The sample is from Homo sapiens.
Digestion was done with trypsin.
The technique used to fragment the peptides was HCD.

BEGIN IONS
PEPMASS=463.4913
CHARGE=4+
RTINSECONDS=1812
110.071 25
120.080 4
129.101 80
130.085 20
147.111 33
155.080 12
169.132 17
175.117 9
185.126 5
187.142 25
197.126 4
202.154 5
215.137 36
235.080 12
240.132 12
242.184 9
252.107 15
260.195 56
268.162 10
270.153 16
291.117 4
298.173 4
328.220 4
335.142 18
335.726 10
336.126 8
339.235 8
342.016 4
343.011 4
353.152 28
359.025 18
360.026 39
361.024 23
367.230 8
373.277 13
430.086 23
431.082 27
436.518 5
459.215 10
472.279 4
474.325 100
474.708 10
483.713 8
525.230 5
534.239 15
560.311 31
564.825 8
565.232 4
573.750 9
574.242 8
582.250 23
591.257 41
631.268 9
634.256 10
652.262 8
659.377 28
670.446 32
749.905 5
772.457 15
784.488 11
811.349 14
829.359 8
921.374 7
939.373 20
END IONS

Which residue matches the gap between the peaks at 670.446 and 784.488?
That is a gap of 114.042, so it matches asparagine (N) (residue mass 114.043).

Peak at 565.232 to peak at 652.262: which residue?
The gap equals 87.030 and corresponds to serine (S), which has a residue mass of 87.032.

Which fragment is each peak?
mz,ion
110.071,Imm-H
129.101,y1-H2O
130.085,y1-NH3
147.111,y1
169.132,int(PV-CO)
187.142,y3^2
197.126,int(PV)
215.137,int(TL)
242.184,y2-H2O
252.107,int(NH)
260.195,y2
298.173,int(PVT)
328.220,int(TLL)
335.142,b3-H2O
335.726,y6^2
336.126,b3-NH3
353.152,b3
373.277,y3
459.215,int(SEKN)
474.325,y4
525.230,b10-H2O^2
534.239,b10^2
564.825,y10^2
565.232,b5
582.250,b11-H2O^2
591.257,b11^2
631.268,b12-NH3^2
634.256,b6-H2O
652.262,b6
670.446,y6
749.905,y14^2
784.488,y7
939.373,b9

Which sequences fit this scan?
TNHPDSASEKNPVTLLK
Confidence in the match: 99%